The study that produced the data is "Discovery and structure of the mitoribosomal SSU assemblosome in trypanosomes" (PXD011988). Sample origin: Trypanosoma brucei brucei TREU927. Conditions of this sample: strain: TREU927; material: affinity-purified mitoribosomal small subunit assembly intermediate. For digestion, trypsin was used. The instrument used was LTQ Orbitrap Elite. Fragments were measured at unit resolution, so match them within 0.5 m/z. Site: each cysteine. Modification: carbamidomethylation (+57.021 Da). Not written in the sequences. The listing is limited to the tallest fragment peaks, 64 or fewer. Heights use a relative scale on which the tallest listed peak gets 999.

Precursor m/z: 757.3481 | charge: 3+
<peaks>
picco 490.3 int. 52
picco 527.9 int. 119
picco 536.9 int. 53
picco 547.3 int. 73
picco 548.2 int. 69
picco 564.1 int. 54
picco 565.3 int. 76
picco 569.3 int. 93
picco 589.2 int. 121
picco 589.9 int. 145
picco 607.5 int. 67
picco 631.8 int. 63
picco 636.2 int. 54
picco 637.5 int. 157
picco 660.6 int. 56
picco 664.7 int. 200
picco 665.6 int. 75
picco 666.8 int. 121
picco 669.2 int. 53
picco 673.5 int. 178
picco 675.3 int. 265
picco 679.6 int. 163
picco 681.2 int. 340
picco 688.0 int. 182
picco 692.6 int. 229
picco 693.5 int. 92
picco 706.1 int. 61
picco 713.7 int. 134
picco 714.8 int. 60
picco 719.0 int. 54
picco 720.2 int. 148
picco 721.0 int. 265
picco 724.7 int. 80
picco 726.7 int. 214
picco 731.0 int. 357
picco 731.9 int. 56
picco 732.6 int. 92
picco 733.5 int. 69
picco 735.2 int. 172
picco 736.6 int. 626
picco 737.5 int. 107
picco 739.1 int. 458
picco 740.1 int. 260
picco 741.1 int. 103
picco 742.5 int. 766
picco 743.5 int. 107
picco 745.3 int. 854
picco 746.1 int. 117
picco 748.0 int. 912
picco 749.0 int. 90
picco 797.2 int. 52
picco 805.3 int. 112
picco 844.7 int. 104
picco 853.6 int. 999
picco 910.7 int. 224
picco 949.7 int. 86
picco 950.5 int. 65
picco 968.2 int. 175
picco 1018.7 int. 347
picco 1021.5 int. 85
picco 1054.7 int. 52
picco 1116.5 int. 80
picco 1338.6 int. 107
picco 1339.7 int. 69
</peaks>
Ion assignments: 547.3 is b5-H2O, 565.3 is b5, 607.5 is y16^3+, 637.5 is y11^2+, 688.0 is y12^2+, 805.3 is y14^2+, 853.6 is y15^2+, 910.7 is y16^2+, 968.2 is y17^2+, 1018.7 is y18^2+, 1054.7 is y9-H2O
Top hit: SFTDNPFSTSNPFSMHAQVR
Estimated probability: 0.99
Mods: none; Precursor mass error: +0.1 ppm; Intensity explained: 21%; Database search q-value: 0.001; Species: Trypanosoma brucei; Residues whose order the peaks leave open: S1-F2, F7-S8, S10-R20